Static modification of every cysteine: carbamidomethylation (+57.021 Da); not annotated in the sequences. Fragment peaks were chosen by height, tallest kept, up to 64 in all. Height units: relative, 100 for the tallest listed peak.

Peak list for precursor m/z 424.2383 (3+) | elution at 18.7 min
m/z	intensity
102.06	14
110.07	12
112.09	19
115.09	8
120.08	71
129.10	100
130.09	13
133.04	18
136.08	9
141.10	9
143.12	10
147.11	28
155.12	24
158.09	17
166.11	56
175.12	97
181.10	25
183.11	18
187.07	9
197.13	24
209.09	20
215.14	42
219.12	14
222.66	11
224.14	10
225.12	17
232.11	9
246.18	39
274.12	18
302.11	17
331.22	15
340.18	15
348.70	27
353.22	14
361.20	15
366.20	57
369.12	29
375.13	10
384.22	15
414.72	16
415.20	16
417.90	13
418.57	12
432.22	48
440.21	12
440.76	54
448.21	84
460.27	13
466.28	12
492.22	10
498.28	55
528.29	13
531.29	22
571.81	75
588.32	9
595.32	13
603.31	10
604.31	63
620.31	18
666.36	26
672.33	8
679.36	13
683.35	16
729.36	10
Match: KFDIAPGPNRR
Probability: 99%
Mods: none | Error: -0.9 ppm | Intensity explained: 33% | Cleavages seen: 7 of 10 | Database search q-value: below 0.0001 | Protein: FHA domain-containing protein (FRAAL1166, Q0RRJ1) | Residues: 177-187 | Taxon: Frankia alni | Observed mass: 1269.693 Da
Peak labels: {"175.12": "y1", "571.81": "y10++", "120.08": "imm F", "166.11": "y2++", "498.28": "y9++", "440.76": "y8++", "348.70": "y6++", "112.09": "imm R-NH3", "158.09": "y1-NH3", "384.22": "y7++", "331.22": "y2", "340.18": "y6-NH3++", "679.36": "y6-NH3", "418.57": "precursor-NH3+++"}

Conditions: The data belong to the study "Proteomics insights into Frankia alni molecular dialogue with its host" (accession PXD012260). Sample: Frankia alni ACN14a. Sample conditions: strain: ACN14a. Digestion was done with trypsin. Source instrument: Q Exactive.